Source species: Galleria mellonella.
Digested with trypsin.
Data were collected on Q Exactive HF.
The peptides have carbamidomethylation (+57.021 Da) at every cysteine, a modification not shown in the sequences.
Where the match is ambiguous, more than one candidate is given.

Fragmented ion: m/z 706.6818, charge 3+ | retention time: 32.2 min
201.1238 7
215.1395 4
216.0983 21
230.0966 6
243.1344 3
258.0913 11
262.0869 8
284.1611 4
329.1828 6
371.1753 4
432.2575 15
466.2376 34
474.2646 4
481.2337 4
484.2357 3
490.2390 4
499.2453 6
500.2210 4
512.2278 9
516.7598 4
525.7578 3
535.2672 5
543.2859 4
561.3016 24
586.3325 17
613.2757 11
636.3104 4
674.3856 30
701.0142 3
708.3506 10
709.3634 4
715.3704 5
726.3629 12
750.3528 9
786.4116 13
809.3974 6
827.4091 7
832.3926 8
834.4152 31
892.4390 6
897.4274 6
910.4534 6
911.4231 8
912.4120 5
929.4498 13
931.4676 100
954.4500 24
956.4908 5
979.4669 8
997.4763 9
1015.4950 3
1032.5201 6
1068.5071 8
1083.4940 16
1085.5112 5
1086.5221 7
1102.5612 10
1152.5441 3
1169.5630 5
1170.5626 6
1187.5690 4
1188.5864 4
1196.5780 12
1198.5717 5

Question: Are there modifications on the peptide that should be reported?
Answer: None to report.

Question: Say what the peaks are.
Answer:
432.26: y4
561.30: y5
674.39: y6
834.42: y7
931.47: y8
466.24: y8++
1032.52: y9
516.76: y9++
262.09: b2
512.23: b4
613.28: b5
726.36: b6
827.41: b7
1015.50: b9
1086.52: b10
1187.57: b11
543.29: y5-H2O
329.18: y6-NH3++
708.35: b6-H2O
809.40: b7-H2O
910.45: b8-H2O
997.48: b9-H2O
499.25: b9-H2O++
1068.51: b10-H2O
1169.56: b11-H2O
484.24: a4
701.01: precursor-NH3+++
215.14: internal TL
230.10: internal PC-CO
243.13: internal LE
258.09: internal PC
371.18: internal PCL
500.22: internal PCLE
1170.56: b11-H2O iso1

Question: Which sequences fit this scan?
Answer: TCIHTLTTSATPCLEASVR
Confidence: 99%

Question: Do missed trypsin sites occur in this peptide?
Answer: Zero.

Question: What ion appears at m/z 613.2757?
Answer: m/z 613.2757: b5, the first 5 residues (TCIHT), charge 1+.